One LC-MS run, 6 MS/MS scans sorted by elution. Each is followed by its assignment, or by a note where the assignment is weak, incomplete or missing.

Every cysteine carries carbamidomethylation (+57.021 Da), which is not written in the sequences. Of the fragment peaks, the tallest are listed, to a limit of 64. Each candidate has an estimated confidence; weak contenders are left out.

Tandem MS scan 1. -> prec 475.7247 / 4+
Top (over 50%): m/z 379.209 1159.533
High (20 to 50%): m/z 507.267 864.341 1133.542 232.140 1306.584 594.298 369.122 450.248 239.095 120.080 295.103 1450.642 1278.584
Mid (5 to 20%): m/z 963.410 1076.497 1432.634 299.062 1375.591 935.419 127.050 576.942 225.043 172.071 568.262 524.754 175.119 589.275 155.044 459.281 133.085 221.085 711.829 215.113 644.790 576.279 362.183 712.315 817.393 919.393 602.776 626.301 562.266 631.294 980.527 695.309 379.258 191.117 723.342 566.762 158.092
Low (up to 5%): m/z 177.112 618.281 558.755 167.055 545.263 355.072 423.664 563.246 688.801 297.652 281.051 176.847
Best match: GNPTVEVEVLTESGAFGR and a calcium ion in place of two protons (+37.947 Da), position not fixed by the fragments [fairly high, 90%]
Explained peaks: imm. F (120.08); b2-NH3 (155.04); y1-NH3 (158.09); b2 (172.07); y1 (175.12); y2-NH3 (215.11); y2 (232.14); y6²⁺ (297.65); y3-NH3 (362.18); y3 (379.21); y4 (450.25); y5 (507.27); y6 (594.30); y7 (723.34); b8 (864.34); a9 (935.42); b9 (963.41); b10 (1076.50); b11-H2O (1159.53); a12 (1278.58); b12 (1306.58); b14-H2O (1432.63); b14 (1450.64)

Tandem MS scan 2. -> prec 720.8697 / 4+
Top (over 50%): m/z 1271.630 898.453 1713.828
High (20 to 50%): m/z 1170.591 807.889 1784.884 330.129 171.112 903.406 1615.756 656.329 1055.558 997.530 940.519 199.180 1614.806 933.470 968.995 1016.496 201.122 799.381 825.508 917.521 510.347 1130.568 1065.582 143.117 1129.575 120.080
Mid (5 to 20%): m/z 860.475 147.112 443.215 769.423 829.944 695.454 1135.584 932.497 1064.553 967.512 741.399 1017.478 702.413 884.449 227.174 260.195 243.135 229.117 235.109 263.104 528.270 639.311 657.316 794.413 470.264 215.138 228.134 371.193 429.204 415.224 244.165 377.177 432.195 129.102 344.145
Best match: IQEVEGLEVVAVN[Deamidated]DLTDDDMLAHLLK [fairly high, 90%]
Explained peaks: y1-H2O (129.10); int GL-CO (143.12); y1 (147.11); int GL (171.11); int LL-CO (199.18); int EV-CO (201.12); int LT (215.14); int LL (227.17); int EV (229.12); int LE (243.14); y2 (260.20); int VN[Deamidated]D (330.13); int N[Deamidated]DL (344.15); b3 (371.19); int VN[Deamidated]DL (443.22); b4 (470.26); y4 (510.35); b6-NH3 (639.31); b6 (656.33); b7 (769.42); y14-NH3²⁺ (799.38); y14²⁺ (807.89); y7 (825.51); b8 (898.45); y17-H2O²⁺ (933.47); y8 (940.52); b9 (997.53); y9 (1055.56); y10 (1170.59); y11 (1271.63); y15 (1713.83); y16 (1784.88)

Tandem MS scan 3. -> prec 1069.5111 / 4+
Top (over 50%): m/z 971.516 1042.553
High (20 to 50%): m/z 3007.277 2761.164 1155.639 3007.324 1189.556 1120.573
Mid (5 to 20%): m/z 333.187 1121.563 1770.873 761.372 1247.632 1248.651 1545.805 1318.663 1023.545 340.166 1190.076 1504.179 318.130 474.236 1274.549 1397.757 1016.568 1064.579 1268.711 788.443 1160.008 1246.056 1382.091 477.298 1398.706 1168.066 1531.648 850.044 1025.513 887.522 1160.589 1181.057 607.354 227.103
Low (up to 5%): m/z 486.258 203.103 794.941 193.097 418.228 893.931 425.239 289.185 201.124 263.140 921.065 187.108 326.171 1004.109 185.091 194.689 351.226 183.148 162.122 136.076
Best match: TTDVTGVVHLPEGTEMVMPGDNVEMTVELIAPIAIEDGTR with a calcium ion in place of two protons (+37.947 Da) (unlocalised) [low, 40%]; or none of these [low, 60%]
Explained peaks: b2-H2O (185.09); int VT (201.12); b2 (203.10); int PE (227.10); b3 (318.13); y3 (333.19); y9²⁺ (486.26); y7 (761.37); y9 (971.52); b10 (1023.55); y10-NH3 (1025.51); y10 (1042.55); y11 (1155.64); b22²⁺ (1160.01); y22-NH3²⁺ (1181.06); y22²⁺ (1189.56); y23-H2O²⁺ (1246.06); y12 (1268.71); y13 (1397.76); b28²⁺ (1504.18); b26-H2O (2761.16); b28 (3007.32)

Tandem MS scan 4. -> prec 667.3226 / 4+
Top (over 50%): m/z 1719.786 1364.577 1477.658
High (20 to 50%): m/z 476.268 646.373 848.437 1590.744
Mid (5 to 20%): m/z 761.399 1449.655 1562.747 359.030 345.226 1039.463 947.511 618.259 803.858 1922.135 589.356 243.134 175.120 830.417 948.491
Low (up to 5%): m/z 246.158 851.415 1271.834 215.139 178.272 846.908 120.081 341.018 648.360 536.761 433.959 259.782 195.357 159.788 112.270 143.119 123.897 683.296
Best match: IENQEGIDNIAEILEVSDGLMVAR and a calcium ion in place of two protons (+37.947 Da), position not fixed by the fragments [fairly high, 90%]
Explained peaks: y1 (175.12); a2 (215.14); b2 (243.13); y2 (246.16); y3 (345.23); y4 (476.27); y5 (589.36); y6 (646.37); y7 (761.40); y8-H2O (830.42); y8 (848.44); y9 (947.51); b12 (1364.58); a13 (1449.66); b13 (1477.66); a14 (1562.75); b14 (1590.74); b15 (1719.79)

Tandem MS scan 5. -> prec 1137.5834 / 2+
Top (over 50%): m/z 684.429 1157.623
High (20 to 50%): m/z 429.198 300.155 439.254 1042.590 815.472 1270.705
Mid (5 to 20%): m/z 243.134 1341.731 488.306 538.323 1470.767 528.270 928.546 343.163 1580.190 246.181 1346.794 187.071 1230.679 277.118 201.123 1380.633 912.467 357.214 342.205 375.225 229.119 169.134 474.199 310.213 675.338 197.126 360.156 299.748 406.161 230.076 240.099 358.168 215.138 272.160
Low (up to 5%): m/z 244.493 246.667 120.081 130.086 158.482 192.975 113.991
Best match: DALEVFEEAIN[Deamidated]NIMPVLEVK [fairly high, 95%]
Explained peaks: imm. F (120.08); y1-NH3 (130.09); int PV-CO (169.13); b2 (187.07); int PV (197.13); int EV-CO (201.12); int LE-CO (215.14); int EV (229.12); int N[Deamidated]N (230.08); int LE (243.13); y2 (246.18); a3 (272.16); int FE (277.12); b3 (300.16); int PVL (310.21); int LEV (342.21); int IN[Deamidated]N (343.16); y3-H2O (357.21); y3 (375.23); int FEE (406.16); b4 (429.20); int PVLE (439.25); int N[Deamidated]NIM (474.20); y4 (488.31); b5 (528.27); int PVLEV (538.32); b6 (675.34); y6 (684.43); y7 (815.47); y8 (928.55); y9 (1042.59); y10 (1157.62); y11 (1270.71); y12 (1341.73); y13 (1470.77)

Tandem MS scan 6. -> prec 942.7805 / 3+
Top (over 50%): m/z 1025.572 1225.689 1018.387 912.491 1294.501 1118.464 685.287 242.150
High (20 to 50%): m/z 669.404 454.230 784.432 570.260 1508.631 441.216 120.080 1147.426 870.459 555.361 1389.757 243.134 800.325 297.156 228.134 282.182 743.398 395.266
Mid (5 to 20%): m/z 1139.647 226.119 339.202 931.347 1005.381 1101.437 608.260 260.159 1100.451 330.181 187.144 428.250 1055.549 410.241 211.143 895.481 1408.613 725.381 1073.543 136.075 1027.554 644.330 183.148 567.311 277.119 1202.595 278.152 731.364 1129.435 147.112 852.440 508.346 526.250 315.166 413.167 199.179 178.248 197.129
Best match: AATALTDVTTQFVTIFESMDNEYMK [fairly high, 90%]
Explained peaks: imm. F (120.08); imm. Y (136.08); y1 (147.11); b3-H2O (226.12); y4-NH3²⁺ (277.12); y2 (278.15); b4-H2O (297.16); b4 (315.17); b5-H2O (410.24); b5 (428.25); y3 (441.22); y4 (570.26); b7 (644.33); b8-H2O (725.38); b8 (743.40); b11-H2O (1055.55); b11 (1073.54); y9-NH3 (1129.44); b12-H2O (1202.60)

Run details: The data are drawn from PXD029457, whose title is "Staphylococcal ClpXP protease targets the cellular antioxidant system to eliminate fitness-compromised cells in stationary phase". The sample originates from Staphylococcus aureus. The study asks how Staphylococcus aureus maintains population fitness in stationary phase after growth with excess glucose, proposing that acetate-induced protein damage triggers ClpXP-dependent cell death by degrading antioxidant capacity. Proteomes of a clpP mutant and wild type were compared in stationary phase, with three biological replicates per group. Protease: trypsin. The peptides were measured on Orbitrap Fusion Lumos.